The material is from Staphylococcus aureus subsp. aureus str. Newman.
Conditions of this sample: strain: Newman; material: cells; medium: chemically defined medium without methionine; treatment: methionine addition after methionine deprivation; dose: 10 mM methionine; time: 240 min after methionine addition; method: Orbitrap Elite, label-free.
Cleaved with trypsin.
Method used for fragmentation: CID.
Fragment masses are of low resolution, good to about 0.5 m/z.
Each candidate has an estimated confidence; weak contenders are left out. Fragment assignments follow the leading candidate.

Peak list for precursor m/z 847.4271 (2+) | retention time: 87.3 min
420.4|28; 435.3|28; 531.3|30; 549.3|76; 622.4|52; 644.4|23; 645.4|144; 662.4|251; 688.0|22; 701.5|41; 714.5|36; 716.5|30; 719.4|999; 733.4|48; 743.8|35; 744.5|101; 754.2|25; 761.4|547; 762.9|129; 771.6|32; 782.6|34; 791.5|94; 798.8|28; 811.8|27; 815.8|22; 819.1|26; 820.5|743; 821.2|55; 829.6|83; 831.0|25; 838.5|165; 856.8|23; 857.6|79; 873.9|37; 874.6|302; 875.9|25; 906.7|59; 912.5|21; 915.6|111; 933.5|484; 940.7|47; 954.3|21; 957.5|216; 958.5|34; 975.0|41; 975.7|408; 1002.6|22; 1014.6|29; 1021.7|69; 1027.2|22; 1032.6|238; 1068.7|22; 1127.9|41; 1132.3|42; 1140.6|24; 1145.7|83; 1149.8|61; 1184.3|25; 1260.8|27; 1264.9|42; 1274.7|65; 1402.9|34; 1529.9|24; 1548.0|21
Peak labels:
420.4: b4
531.3: b5-H2O
549.3: b5
622.4: y6
644.4: b6-H2O
645.4: b6-NH3
662.4: b6
701.5: y7-H2O
719.4: y7
733.4: a7
744.5: b7-NH3
761.4: b7
820.5: y8
838.5: parent-H2O²⁺
874.6: b8
915.6: y9-H2O
933.5: y9
957.5: b9-H2O
958.5: b9-H2O isotope
975.7: b9
1014.6: y10-H2O
1032.6: y10
1145.7: y11
1274.7: y12
1402.9: y14
1529.9: b15-H2O
Best hit: [Carbamidomethyl]-AYGAELVLTPGSEAMK
Posterior probability: 0.45
Other candidates: none of these - 0.55